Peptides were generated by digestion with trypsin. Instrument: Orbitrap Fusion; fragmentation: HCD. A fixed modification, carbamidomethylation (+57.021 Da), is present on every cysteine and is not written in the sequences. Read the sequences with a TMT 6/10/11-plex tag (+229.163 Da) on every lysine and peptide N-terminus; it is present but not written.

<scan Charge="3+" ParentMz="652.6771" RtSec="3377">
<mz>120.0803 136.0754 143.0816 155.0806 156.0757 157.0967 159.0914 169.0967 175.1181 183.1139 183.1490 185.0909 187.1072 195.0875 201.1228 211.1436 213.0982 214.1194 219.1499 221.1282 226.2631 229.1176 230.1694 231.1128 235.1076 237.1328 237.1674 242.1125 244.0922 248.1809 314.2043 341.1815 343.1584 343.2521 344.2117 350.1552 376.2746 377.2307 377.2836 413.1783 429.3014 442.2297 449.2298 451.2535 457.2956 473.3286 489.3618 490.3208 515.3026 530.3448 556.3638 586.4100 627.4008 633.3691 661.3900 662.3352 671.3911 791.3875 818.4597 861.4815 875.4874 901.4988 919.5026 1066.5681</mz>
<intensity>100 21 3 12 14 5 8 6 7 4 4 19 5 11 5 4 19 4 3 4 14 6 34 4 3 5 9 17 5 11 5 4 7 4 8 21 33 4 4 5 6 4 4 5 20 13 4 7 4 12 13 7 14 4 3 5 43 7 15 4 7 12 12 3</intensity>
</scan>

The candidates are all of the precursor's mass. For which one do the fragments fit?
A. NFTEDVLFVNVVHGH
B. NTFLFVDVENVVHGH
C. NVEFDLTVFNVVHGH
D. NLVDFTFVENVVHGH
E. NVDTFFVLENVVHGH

D, sequence NLVDFTFVENVVHGH.

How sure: 99%
Fragment assignments: 120.0803 [imm. F], 671.3911 [b4], 230.1694 [tag ion], 350.1552 [y3], 457.2956 [b2], 213.0982 [y2], 818.4597 [b5], 156.0757 [y1], 556.3638 [b3], 919.5026 [b6], 901.4988 [b6-H2O], 195.0875 [y2-H2O], 344.2117 [b1], 343.1584 [int VEN], 791.3875 [y7], 229.1176 [int VE], 429.3014 [a2], 237.1328 [int VH], 201.1228 [int VE-CO], 244.0922 [int EN], 662.3352 [y6], 442.2297 [int VENV], 449.2298 [y4], 214.1194 [int NV], 1066.5681 [b7]